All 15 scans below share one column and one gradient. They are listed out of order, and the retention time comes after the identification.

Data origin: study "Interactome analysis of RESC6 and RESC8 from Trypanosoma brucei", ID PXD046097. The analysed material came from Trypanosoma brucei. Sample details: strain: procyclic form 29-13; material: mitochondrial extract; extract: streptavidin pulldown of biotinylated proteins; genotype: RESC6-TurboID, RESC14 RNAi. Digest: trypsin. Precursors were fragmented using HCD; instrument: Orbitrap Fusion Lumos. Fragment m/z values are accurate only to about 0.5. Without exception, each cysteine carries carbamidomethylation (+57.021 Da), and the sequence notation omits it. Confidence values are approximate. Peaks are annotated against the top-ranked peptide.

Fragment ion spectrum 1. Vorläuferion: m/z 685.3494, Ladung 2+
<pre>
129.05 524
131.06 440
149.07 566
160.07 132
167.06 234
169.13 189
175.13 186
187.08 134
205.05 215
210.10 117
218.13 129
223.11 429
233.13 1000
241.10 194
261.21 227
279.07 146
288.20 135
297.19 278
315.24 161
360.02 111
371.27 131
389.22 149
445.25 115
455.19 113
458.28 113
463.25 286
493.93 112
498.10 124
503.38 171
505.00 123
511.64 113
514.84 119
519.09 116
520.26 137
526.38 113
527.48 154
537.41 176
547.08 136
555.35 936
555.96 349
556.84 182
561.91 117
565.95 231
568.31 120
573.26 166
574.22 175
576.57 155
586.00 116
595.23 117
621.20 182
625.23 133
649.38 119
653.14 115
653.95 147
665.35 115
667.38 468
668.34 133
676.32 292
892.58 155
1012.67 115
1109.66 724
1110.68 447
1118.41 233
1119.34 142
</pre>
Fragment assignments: {"y(2)": 218.13, "y(5)": 573.26, "y(9)": 1012.67, "y(10)": 1109.66, "b(2)": 261.21, "y(1)-H2O": 129.05, "a(2)": 233.13, "b(4) or y(4)": 445.25, "y(8)(2+) or b(8)(2+)": 463.25, "y(5)-H2O or y(10)(2+)": 555.35, "precursor-H2O(2+)": 676.32, "y(10) iso1": 1110.68}
Best match: M[Oxidation]IPSSHQQQVAK (confidence 99%)
RT: 19.7 min

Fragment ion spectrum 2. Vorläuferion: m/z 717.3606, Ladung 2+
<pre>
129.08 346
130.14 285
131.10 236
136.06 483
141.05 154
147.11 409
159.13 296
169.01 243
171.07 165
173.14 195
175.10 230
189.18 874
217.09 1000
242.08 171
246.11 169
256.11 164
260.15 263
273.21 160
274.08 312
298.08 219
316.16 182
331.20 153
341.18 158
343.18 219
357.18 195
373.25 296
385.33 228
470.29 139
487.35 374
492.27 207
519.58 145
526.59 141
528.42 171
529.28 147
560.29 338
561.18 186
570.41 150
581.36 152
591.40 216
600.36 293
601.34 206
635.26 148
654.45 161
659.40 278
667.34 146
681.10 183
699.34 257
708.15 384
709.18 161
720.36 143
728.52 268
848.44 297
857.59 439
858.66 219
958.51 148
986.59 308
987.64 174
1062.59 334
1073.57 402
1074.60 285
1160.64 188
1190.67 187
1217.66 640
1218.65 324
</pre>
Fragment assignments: {"y(1)": 147.11, "y(2)": 260.15, "y(3)": 373.25, "y(4)": 487.35, "y(5)": 600.36, "y(6)": 728.52, "y(7)": 857.59, "y(8)": 986.59, "y(9)": 1073.57, "y(10)": 1160.64, "y(11)": 1217.66, "b(2)": 217.09, "b(3)": 274.08, "y(1)-H2O": 129.08, "y(4)-NH3": 470.29, "b(3)-H2O": 256.11, "b(4)-H2O": 343.18, "a(2)": 189.18, "a(3)": 246.11, "precursor-H2O(2+)": 708.15, "y(7) iso1": 858.66, "y(8) iso1": 987.64, "y(9) iso1": 1074.60, "y(11) iso1": 1218.65}
Best match: SEGSSEEQLNLLK (confidence 99%)
RT: 44.0 min

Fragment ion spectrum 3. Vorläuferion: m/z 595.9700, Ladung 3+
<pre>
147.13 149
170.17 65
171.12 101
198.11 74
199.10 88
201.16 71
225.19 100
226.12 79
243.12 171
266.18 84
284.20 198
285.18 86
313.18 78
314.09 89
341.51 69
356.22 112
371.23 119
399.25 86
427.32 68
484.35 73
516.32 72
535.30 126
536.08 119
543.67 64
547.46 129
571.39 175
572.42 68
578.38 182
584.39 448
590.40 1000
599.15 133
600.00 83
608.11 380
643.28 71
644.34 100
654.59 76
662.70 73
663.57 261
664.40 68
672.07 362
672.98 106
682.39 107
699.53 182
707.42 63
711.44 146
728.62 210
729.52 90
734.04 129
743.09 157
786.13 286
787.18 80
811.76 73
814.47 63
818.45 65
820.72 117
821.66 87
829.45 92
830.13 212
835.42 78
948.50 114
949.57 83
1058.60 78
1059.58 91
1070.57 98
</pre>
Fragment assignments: {"y(1)": 147.13, "y(2)": 284.20, "y(3)": 371.23, "y(4)": 484.35, "y(5)": 571.39, "y(7)": 814.47, "y(9)": 1058.60, "y(10)(2+)": 608.11, "y(11)(2+)": 672.07, "y(12)(2+)": 728.62, "y(13)(2+)": 786.13, "y(14)(2+)": 829.45, "y(2)-H2O": 266.18, "y(6)-NH3": 682.39, "b(2)-H2O": 198.11, "b(2)-NH3": 199.10, "b(3)-H2O": 313.18, "b(3)-NH3": 314.09, "b(4)-NH3": 427.32, "b(6)-NH3": 711.44, "b(9)-NH3": 1070.57, "b(9)-H2O(2+)": 535.30, "b(13)-H2O(2+)": 743.09, "y(6) or b(12)-H2O(2+)": 699.53, "b(14)(2+) or y(14)-H2O(2+)": 820.72, "precursor-H2O(3+)": 590.40}
Best match: QSDLQRPFDQSLSHK (confidence 99%)
RT: 32.6 min

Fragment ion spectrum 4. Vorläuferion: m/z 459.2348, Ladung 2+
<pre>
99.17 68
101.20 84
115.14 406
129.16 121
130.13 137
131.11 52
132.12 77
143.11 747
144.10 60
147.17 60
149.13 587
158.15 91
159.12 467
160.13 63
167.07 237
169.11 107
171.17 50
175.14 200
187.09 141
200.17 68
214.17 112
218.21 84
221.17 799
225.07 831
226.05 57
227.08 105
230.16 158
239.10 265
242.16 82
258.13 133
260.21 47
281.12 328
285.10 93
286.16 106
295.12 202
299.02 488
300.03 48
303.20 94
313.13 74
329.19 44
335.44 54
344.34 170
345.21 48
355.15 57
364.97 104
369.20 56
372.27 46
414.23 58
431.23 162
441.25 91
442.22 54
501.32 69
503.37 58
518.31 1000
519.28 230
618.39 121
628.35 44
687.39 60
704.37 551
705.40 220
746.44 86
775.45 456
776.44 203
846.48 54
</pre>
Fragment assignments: {"y(1)": 175.14, "y(2)": 303.20, "y(3)": 431.23, "y(4)": 518.31, "y(5)": 704.37, "y(6)": 775.45, "y(7)": 846.48, "b(2)": 143.11, "b(3)": 214.17, "y(1)-NH3": 158.15, "y(2)-H2O": 285.10, "y(2)-NH3": 286.16, "y(3)-NH3": 414.23, "y(4)-NH3": 501.32, "y(5)-NH3": 687.39, "a(2)": 115.14, "a(4)": 372.27, "imm(W)": 159.12, "y(4) iso1": 519.28, "y(5) iso1": 705.40, "y(6) iso1": 776.44}
Best match: AAAWSQQR (confidence 99%)
RT: 24.3 min

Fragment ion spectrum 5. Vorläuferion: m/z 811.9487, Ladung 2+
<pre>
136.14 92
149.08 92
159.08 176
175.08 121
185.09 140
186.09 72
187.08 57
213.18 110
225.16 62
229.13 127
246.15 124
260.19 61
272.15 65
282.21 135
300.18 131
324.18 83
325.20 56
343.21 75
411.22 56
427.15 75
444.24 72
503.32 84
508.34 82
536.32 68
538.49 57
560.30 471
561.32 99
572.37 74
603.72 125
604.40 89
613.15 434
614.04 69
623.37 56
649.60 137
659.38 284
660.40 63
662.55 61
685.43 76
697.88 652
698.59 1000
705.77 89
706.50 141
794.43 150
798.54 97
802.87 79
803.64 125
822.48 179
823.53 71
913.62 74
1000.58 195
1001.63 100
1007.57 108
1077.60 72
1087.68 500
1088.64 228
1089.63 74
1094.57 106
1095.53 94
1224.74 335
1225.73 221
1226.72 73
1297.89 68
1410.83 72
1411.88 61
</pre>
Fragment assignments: {"y(1)": 175.08, "y(3)": 343.21, "y(4)": 444.24, "y(5)": 572.37, "y(6)": 685.43, "y(7)": 798.54, "y(8)": 913.62, "y(9)": 1000.58, "y(10)": 1087.68, "y(11)": 1224.74, "y(11)(2+)": 613.15, "y(12)(2+)": 662.55, "y(13)": 1410.83, "y(13)(2+)": 705.77, "b(2)": 213.18, "b(3)": 300.18, "b(5)": 536.32, "b(6)": 623.37, "b(3)-H2O": 282.21, "a(2)": 185.09, "a(5)": 508.34, "precursor-H2O(2+)": 802.87, "y(9) iso1": 1001.63, "y(10) iso1": 1088.64, "y(11) iso1": 1225.73, "y(13) iso1": 1411.88}
Best match: LVSVHSSDILQTAPR (confidence 99%)
RT: 40.9 min

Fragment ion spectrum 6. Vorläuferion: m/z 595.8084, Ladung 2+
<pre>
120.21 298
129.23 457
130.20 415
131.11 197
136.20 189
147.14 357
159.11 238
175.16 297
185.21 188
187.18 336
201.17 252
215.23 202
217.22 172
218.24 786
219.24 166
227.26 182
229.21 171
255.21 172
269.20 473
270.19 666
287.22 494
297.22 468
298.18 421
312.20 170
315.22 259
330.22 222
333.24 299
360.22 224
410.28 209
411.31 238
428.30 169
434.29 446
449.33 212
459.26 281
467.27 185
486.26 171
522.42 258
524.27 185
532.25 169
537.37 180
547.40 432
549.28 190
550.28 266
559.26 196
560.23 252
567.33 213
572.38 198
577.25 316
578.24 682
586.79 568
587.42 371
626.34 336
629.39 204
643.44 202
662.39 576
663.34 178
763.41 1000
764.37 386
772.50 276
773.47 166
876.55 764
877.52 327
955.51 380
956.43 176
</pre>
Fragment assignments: {"y(1)": 147.14, "y(2)": 218.24, "y(3)": 333.24, "y(4)": 434.29, "y(5)": 547.40, "y(6)": 662.39, "y(7)": 763.41, "y(8)": 876.55, "b(2)": 315.22, "b(3)": 428.30, "y(1)-H2O": 129.23, "y(2)-NH3": 201.17, "b(2)-H2O": 297.22, "b(3)-H2O": 410.28, "b(3)-NH3": 411.31, "b(5)-H2O": 626.34, "b(8)-H2O": 955.51, "a(2)": 287.22, "precursor-H2O(2+)": 586.79, "imm(W)": 159.11, "y(6) iso1": 663.34, "y(7) iso1": 764.37, "y(8) iso1": 877.52, "b(8)-H2O iso1": 956.43}
Best match: QWLTDLTDAK (confidence 99%)
RT: 52.1 min

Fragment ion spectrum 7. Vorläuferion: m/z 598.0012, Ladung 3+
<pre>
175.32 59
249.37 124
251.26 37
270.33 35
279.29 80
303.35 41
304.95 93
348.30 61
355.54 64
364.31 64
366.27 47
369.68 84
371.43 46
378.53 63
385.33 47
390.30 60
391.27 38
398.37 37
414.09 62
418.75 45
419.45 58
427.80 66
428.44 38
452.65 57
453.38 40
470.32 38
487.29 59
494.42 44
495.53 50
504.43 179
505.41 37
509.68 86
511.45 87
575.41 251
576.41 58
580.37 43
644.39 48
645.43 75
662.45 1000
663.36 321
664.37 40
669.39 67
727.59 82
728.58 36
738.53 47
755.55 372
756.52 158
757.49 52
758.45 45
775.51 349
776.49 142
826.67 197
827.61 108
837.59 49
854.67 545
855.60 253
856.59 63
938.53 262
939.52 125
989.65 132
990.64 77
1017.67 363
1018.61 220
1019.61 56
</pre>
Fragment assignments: {"y(1)": 175.32, "y(3)": 303.35, "y(4)": 390.30, "y(5)": 504.43, "y(6)": 575.41, "y(7)": 662.45, "y(8)": 775.51, "y(9)": 938.53, "b(3)": 398.37, "b(4)": 511.45, "b(5)(2+)": 304.95, "b(6)": 755.55, "b(7)": 854.67, "b(8)": 1017.67, "b(8)(2+)": 509.68, "y(5)-NH3": 487.29, "y(7)-H2O": 644.39, "b(4)-NH3": 494.42, "b(6)-NH3": 738.53, "b(7)-NH3": 837.59, "a(6)": 727.59, "a(7)": 826.67, "a(8)": 989.65, "y(5) iso1": 505.41, "y(6) iso1": 576.41, "y(7) iso1": 663.36, "b(6) iso1": 756.52, "y(8) iso1": 776.49, "b(7) iso1": 855.60, "y(9) iso1": 939.52, "b(8) iso1": 1018.61}
Best match: QLRIPFVYISANSGAR (confidence 99%)
RT: 56.7 min

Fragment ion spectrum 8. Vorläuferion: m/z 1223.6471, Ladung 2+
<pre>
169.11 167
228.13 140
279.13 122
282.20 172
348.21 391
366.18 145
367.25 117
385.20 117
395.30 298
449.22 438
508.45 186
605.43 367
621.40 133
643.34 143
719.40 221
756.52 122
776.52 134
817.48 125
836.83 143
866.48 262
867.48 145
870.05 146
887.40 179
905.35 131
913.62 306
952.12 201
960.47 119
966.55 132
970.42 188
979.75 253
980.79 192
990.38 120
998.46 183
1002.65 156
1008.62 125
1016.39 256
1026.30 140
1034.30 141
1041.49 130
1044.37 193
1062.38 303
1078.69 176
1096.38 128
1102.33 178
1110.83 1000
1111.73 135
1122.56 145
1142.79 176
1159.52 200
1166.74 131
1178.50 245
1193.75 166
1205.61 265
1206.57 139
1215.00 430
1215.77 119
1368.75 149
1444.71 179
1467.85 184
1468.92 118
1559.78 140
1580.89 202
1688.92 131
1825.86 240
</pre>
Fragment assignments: {"y(4)": 348.21, "y(5)": 449.22, "y(7)": 605.43, "y(8)": 719.40, "y(9)": 866.48, "y(11)": 1078.69, "y(12)": 1193.75, "y(14)": 1444.71, "y(15)": 1559.78, "y(16)": 1688.92, "y(17)": 1825.86, "y(17)(2+)": 913.62, "y(20)(2+)": 1062.38, "y(21)(2+)": 1110.83, "b(4)": 395.30, "b(5)": 508.45, "b(6)": 621.40, "b(9)": 1002.65, "b(12)": 1368.75, "b(13)": 1467.85, "b(14)": 1580.89, "precursor-H2O(2+)": 1215.00, "y(9) iso1": 867.48, "b(13) iso1": 1468.92}
Best match: LLPALLHEDHNDVLFNGVTGSGK (confidence 99%)
RT: 54.3 min

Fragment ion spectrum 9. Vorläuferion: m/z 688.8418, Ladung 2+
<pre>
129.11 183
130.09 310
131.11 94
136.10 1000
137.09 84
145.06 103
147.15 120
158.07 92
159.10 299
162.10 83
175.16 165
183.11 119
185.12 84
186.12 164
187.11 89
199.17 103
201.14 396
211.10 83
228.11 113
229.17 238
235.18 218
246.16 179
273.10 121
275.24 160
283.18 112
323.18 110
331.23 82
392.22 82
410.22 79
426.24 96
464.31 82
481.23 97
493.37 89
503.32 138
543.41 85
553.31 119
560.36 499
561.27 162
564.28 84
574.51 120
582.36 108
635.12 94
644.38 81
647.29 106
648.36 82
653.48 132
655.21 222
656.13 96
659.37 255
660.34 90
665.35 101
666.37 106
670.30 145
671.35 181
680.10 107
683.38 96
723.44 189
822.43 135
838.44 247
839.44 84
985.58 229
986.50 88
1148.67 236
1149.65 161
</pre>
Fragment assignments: {"y(1)": 147.15, "y(2)": 275.24, "y(4)": 553.31, "y(5)": 666.37, "y(6)": 723.44, "y(7)": 838.44, "y(8)": 985.58, "y(8)(2+)": 493.37, "y(9)": 1148.67, "b(2)": 229.17, "b(3)": 392.22, "y(1)-H2O": 129.11, "y(1)-NH3": 130.09, "y(7)-H2O(2+)": 410.22, "b(2)-H2O": 211.10, "a(2)": 201.14, "a(6)": 683.38, "precursor-H2O(2+)": 680.10, "imm(Y)": 136.10, "y(7) iso1": 839.44, "y(8) iso1": 986.50, "y(9) iso1": 1149.65}
Best match: EVYFDGLYDKK (confidence 99%)
RT: 43.9 min

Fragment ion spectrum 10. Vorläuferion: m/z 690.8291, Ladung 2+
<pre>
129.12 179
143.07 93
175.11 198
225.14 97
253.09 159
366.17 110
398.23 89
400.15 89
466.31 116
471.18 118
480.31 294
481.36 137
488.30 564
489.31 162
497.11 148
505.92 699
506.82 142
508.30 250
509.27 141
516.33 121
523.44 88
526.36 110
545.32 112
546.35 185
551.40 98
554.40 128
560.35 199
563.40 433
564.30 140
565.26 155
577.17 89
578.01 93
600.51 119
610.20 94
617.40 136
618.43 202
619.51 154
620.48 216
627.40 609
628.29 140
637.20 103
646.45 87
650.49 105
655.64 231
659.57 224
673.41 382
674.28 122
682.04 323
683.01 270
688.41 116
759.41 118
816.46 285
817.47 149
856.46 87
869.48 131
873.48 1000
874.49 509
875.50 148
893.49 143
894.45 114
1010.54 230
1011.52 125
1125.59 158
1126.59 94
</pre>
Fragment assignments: {"y(1)": 175.11, "y(4)": 488.30, "y(5)": 617.40, "y(6)": 688.41, "y(7)": 759.41, "y(8)": 816.46, "y(9)": 873.48, "y(10)": 1010.54, "y(10)(2+)": 505.92, "y(11)": 1125.59, "y(11)(2+)": 563.40, "b(2)": 143.07, "b(5)": 508.30, "b(6)": 565.26, "b(10)": 893.49, "y(9)-NH3": 856.46, "a(5)": 480.31, "precursor-H2O(2+)": 682.04, "y(4) iso1": 489.31, "y(8) iso1": 817.47, "y(9) iso1": 874.49, "y(10) iso1": 1011.52, "y(11) iso1": 1126.59}
Best match: AAIDHGGAAEPSER (confidence 99%)
RT: 20.4 min

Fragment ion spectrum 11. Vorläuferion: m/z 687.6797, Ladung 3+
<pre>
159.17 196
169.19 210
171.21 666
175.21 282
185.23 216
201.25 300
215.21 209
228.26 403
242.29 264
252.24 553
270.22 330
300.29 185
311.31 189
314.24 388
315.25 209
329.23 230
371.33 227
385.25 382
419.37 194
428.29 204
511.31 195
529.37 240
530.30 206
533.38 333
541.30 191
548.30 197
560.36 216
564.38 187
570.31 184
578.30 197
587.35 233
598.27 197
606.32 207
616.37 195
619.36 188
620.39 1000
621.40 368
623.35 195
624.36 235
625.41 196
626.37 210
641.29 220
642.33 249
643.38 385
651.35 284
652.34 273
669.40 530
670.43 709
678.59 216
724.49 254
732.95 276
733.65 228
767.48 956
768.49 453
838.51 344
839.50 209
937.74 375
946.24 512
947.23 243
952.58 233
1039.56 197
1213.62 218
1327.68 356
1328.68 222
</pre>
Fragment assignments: {"y(1)": 175.21, "y(3)": 419.37, "y(4)": 533.38, "y(5)": 620.39, "y(6)": 767.48, "y(7)": 838.51, "y(8)": 952.58, "y(9)": 1039.56, "y(11)": 1213.62, "y(12)": 1327.68, "y(13)(2+)": 732.95, "y(17)(2+)": 946.24, "b(2)": 171.21, "b(3)": 242.29, "b(4)": 371.33, "y(2)-H2O": 270.22, "y(5) iso1": 621.40, "y(6) iso1": 768.49, "y(7) iso1": 839.50, "y(12) iso1": 1328.68}
Best match: AVAEILHNSSSNAFSNMLR (confidence 99%)
RT: 52.9 min

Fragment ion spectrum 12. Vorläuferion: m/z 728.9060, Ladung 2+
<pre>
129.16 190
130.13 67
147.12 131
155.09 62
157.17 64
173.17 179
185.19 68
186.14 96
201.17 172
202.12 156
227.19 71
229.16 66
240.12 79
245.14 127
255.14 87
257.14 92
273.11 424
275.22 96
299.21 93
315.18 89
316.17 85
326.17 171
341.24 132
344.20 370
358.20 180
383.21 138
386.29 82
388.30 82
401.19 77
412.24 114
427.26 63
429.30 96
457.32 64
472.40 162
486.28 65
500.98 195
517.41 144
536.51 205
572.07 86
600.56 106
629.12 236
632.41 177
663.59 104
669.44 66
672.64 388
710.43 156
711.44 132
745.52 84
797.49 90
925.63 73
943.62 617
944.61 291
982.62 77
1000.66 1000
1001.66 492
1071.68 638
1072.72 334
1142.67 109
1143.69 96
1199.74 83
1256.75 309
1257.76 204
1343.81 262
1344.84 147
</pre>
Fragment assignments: {"y(1)": 147.12, "y(2)": 275.22, "y(3)": 388.30, "y(4)": 517.41, "y(5)": 632.41, "y(6)": 745.52, "y(8)": 943.62, "y(8)(2+)": 472.40, "y(9)": 1000.66, "y(9)(2+)": 500.98, "y(10)": 1071.68, "y(10)(2+)": 536.51, "y(11)": 1142.67, "y(11)(2+)": 572.07, "y(12)": 1199.74, "y(12)(2+)": 600.56, "y(13)": 1256.75, "y(13)(2+)": 629.12, "y(14)": 1343.81, "y(14)(2+)": 672.64, "b(2)": 201.17, "b(4)": 315.18, "b(5)": 386.29, "b(6)": 457.32, "y(1)-H2O": 129.16, "y(8)-H2O": 925.63, "y(9)-H2O": 982.62, "y(14)-H2O(2+)": 663.59, "b(3)-H2O": 240.12, "a(2)": 173.17, "a(5)": 358.20, "a(6)": 429.30, "a(7)": 486.28, "a(10)": 797.49, "y(8) iso1": 944.61, "y(9) iso1": 1001.66, "y(10) iso1": 1072.72, "y(11) iso1": 1143.69, "y(13) iso1": 1257.76, "y(14) iso1": 1344.84}
Best match: ISGGAAGPTIDELKK (confidence 99%)
RT: 33.8 min

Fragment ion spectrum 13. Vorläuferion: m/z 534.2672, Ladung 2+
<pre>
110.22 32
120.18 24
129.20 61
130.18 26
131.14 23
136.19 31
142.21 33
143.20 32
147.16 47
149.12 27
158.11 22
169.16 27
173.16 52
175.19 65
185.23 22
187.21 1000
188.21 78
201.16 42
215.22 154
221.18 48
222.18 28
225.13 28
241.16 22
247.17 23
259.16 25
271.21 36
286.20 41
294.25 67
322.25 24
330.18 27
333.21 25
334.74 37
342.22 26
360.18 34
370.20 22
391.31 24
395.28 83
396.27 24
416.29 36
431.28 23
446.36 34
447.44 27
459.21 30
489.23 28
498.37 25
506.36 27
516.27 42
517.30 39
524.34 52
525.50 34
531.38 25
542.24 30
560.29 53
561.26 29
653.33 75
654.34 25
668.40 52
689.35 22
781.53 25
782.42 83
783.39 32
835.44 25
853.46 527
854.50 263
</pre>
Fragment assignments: {"y(1)": 147.16, "y(2)": 294.25, "y(3)": 395.28, "y(4)": 524.34, "y(5)": 653.33, "y(6)": 782.42, "y(7)": 853.46, "b(2)": 215.22, "b(3)": 286.20, "y(1)-H2O": 129.20, "y(4)-H2O": 506.36, "y(7)-H2O": 835.44, "a(2)": 187.21, "imm(F)": 120.18, "y(3) iso1": 396.27, "y(5) iso1": 654.34, "y(6) iso1": 783.39, "y(7) iso1": 854.50}
Best match: TIAEEETFK (confidence 99%)
RT: 32.0 min

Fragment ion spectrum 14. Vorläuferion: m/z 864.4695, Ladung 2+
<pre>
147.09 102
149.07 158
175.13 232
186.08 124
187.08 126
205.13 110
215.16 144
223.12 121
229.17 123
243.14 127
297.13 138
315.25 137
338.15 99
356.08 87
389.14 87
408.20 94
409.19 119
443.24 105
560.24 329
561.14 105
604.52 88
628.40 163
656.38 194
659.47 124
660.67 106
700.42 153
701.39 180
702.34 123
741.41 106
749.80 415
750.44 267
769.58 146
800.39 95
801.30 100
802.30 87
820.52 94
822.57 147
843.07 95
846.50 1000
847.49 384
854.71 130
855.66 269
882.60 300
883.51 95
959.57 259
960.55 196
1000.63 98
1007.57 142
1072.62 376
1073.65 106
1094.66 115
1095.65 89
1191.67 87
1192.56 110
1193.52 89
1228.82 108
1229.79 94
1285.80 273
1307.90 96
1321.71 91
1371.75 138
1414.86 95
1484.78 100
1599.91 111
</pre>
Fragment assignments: {"y(1)": 175.13, "y(8)": 846.50, "y(9)": 959.57, "y(10)": 1072.62, "y(12)": 1228.82, "y(13)": 1285.80, "y(14)": 1414.86, "y(16)": 1599.91, "y(16)(2+)": 800.39, "b(2)": 186.08, "b(4)": 443.24, "b(7)": 656.38, "b(8)": 769.58, "b(9)": 882.60, "b(3)-NH3": 297.13, "a(7)": 628.40, "precursor-H2O(2+)": 855.66, "y(8) iso1": 847.49, "b(9) iso1": 883.51, "y(9) iso1": 960.55, "y(10) iso1": 1073.65, "y(12) iso1": 1229.79}
Best match: KGQEGGVLLPSSSEALR (confidence 99%)
RT: 40.6 min

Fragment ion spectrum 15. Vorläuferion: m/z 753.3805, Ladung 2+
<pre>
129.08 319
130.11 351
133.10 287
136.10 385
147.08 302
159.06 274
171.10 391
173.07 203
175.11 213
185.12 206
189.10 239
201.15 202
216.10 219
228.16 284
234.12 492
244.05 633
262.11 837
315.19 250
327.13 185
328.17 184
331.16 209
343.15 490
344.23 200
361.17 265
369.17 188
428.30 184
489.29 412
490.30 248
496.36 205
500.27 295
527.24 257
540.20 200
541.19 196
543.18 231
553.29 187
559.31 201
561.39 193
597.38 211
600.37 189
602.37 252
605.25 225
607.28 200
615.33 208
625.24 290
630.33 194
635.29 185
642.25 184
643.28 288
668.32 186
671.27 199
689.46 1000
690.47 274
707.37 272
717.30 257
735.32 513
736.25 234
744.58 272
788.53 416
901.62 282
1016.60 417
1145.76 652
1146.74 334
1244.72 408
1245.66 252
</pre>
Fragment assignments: {"y(1)": 147.08, "y(4)": 489.29, "y(5)": 602.37, "y(6)": 689.46, "y(7)": 788.53, "y(8)": 901.62, "y(9)": 1016.60, "y(10)": 1145.76, "y(11)": 1244.72, "b(3)": 361.17, "b(5)": 605.25, "y(1)-H2O": 129.08, "y(1)-NH3": 130.11, "b(2)-H2O": 244.05, "b(3)-H2O": 343.15, "a(1)": 133.10, "a(2)": 234.12, "b(2) or y(2)": 262.11, "precursor-H2O(2+)": 744.58, "y(6) iso1": 690.47, "y(10) iso1": 1146.74, "y(11) iso1": 1245.66}
Best match: CTVEDLVSLNIDK (confidence 99%)
RT: 57.4 min